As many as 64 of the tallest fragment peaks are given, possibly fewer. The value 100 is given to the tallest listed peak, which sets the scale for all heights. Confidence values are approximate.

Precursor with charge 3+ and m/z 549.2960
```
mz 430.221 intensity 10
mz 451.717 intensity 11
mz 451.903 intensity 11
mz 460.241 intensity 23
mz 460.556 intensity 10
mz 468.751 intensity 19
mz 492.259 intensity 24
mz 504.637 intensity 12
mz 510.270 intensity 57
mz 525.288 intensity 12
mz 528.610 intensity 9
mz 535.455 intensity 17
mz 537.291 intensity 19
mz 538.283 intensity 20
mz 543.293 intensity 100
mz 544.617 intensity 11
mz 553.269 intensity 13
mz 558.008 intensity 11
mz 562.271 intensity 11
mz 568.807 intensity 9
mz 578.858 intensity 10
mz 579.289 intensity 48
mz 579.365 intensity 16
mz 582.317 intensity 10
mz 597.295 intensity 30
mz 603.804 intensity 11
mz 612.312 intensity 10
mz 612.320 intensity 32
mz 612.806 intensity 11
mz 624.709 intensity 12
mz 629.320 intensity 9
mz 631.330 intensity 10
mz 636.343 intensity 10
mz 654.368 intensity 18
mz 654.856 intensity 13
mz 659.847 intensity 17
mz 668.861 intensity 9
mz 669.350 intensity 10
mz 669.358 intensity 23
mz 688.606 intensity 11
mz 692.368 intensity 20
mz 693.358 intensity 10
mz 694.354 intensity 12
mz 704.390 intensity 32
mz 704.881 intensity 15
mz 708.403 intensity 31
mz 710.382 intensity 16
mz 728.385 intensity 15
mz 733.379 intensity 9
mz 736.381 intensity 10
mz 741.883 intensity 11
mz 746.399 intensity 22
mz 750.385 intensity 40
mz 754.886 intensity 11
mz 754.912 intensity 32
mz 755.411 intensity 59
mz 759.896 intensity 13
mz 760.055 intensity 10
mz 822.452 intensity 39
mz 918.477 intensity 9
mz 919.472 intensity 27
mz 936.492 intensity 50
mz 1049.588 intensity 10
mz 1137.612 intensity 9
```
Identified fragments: y4 at 579.365 | y5 at 708.403 | y6 at 822.452 | y7 at 936.492 | y7^2+ at 468.751 | y8 at 1049.588 | y8^2+ at 525.288 | y9^2+ at 568.807 | y12^2+ at 704.390 | y13^2+ at 754.912 | b5 at 510.270 | b6 at 597.295 | b7 at 710.382 | b11^2+ at 612.312 | b12^2+ at 668.861 | b13^2+ at 750.385 | y7-18 at 918.477 | y7-17 at 919.472 | y7-17^2+ at 460.241 | y13-17^2+ at 746.399 | b5-18 at 492.259 | b6-18 at 579.289 | b7-18 at 692.368 | b11-17^2+ at 603.804 | b12-18^2+ at 659.847 | b13-17^2+ at 741.883 | precursor-18^3+ at 543.293
Hits:
  HTTGLSLNNERLYK (99%)
Calculated monoisotopic mass: 1644.8584 Da
Explained intensity: 58%
Cleavages seen: 11 of 13
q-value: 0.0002
Organism: Mus musculus

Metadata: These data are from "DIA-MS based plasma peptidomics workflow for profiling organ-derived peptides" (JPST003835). The sample comes from Mus musculus. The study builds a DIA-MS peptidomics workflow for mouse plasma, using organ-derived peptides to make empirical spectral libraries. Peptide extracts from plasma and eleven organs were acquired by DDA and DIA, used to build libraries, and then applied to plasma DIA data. The sample: material: liver; extract: endogenous peptide extract. The workflow contained no protease digestion step. Note that the instrument was timsTOF HT.